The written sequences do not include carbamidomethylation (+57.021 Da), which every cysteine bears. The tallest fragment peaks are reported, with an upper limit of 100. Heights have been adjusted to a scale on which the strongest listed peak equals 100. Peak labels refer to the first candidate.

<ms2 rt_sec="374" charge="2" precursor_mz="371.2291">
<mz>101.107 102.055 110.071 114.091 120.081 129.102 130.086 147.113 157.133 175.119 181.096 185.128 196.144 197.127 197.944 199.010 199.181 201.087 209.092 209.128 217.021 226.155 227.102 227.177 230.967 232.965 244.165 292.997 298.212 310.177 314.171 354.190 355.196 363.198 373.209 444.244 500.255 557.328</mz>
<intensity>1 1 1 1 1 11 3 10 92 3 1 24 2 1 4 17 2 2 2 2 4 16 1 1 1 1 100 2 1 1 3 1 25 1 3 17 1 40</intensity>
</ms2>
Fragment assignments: y1 +K (147.113), y2 +P (244.165), y3 +E (373.209), y4 +A (444.244), y5 +L (557.328), b2 +AI (185.128), b3 +L (298.212), y1-18 (129.102), y1-17 (130.086), y2-18 (226.155), y3-18 (355.196), a2 (157.133), int IL-28 (199.181), int AE (201.087), int EP-18 (209.092), int EP (227.102), int IL (227.177), int LAE (314.171), K immonium (101.107), E immonium (102.055)
Likeliest peptide: AILAEPK
Certainty: 0.95
Mods: none | Monoisotopic mass: 740.4432 Da | Explained intensity: 89% | Bonds covered: 5 of 6

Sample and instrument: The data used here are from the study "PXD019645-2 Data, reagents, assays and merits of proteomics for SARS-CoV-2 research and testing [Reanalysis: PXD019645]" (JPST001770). Cleaved with trypsin. The instrument used was Orbitrap Fusion Lumos.